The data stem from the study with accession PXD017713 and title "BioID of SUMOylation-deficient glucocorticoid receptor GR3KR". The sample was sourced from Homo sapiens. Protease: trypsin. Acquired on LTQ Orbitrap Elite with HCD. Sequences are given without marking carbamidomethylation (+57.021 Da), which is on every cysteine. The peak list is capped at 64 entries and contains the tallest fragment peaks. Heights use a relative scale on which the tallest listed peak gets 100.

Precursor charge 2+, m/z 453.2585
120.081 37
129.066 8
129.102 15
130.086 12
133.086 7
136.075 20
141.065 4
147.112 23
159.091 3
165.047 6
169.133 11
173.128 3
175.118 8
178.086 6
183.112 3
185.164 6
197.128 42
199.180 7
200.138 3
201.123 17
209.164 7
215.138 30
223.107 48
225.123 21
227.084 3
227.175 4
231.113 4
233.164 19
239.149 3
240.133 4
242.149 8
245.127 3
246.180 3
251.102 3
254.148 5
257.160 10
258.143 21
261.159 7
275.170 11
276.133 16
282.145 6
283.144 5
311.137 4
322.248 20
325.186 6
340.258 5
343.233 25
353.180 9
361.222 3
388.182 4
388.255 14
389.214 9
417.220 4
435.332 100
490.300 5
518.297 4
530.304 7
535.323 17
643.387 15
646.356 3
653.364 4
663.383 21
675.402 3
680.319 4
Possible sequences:
1. ELGAFLQK - near certain
Modifications: none
Mass error: +0.7 ppm
Matched intensity: 36%
Cleavages seen: 5 of 7
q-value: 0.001
Protein match: Proline-rich protein 12 (PRR12, Q9ULL5)
Neutral mass: 904.502 Da
Residues the ladder does not order: E1-L2, G3-A4
Fragment ions: 120.081 is F immonium | 129.102 is y1-H2O | 130.086 is y1-NH3 | 147.112 is y1 | 215.138 is a2 | 225.123 is b2-H2O | 242.149 is LGA internal | 257.160 is y2-H2O | 258.143 is y2-NH3 | 275.170 is y2 | 276.133 is GAF internal | 282.145 is b3-H2O | 353.180 is b4-H2O | 388.255 is y3 | 518.297 is y4-NH3 | 535.323 is y4 | 646.356 is y6-NH3 | 663.383 is y6